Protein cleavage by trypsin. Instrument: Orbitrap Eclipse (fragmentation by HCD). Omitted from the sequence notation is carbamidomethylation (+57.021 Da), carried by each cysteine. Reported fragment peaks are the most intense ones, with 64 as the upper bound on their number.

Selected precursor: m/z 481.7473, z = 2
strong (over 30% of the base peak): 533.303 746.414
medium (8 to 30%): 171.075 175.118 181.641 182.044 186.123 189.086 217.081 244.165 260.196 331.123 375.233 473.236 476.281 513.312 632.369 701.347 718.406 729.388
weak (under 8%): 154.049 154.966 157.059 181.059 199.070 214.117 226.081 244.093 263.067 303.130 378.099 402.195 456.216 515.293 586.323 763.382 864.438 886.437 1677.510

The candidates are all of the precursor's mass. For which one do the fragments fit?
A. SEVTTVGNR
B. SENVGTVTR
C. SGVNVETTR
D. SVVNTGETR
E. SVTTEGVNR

SENVGTVTR (B).

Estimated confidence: 0.99
Assignments: 533.303: y5 | 746.414: y7 | 632.369: y6 | 217.081: b2 | 189.086: a2 | 331.123: b3 | 186.123: int(NV-CO) | 473.236: precursor-NH3 2+ | 476.281: y4 | 729.388: y7-NH3 | 375.233: y3 | 175.118: y1 | 199.070: b2-H2O | 226.081: int(EN-H2O) | 515.293: y5-H2O | 303.130: a3 | 244.093: int(EN) | 214.117: int(NV)